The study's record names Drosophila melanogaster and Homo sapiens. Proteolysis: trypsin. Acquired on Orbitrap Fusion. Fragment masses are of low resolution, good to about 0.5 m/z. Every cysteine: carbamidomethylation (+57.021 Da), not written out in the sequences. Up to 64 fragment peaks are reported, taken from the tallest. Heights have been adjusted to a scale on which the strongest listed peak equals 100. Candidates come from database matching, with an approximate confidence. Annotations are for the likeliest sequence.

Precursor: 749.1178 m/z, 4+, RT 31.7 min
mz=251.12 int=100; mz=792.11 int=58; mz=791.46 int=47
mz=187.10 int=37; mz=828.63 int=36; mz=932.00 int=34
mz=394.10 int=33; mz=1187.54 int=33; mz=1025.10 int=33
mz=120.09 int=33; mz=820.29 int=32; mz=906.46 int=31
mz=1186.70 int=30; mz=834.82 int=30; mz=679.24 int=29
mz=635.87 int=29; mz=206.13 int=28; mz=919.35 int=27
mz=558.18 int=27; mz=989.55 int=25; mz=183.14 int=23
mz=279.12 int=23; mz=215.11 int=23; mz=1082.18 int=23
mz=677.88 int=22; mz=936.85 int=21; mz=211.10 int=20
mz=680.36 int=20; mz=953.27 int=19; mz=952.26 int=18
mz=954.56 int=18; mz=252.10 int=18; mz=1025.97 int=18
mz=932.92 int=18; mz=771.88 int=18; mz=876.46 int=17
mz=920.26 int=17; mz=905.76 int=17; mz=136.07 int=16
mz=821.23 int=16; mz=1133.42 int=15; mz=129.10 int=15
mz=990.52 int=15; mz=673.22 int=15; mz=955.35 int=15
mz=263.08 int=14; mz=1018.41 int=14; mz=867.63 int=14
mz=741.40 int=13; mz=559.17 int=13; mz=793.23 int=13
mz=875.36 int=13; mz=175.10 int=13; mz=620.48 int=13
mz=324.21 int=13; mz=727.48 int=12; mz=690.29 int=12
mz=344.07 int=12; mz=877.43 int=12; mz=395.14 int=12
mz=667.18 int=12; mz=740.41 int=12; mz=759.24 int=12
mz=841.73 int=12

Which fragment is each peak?
120.09 imm(F), 136.07 imm(Y), 175.10 y_1, 251.12 a_2, 279.12 b_2, 394.10 b_3, 395.14 y_3, 558.18 y_4, 559.17 y_4 13C, 635.87 y_10++, 673.22 y_5, 759.24 y_19+++, 791.46 y_20+++, 820.29 y_6, 821.23 y_6 13C, 919.35 y_7, 920.26 y_7 13C, 932.00 y_15++, 989.55 y_16++, 1018.41 y_8, 1025.10 y_17++, 1133.42 y_9, 1186.70 y_20++

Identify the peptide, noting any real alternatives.
MFDVEPIIADHKDVIHDVVFDYYGR (prob. 0.99)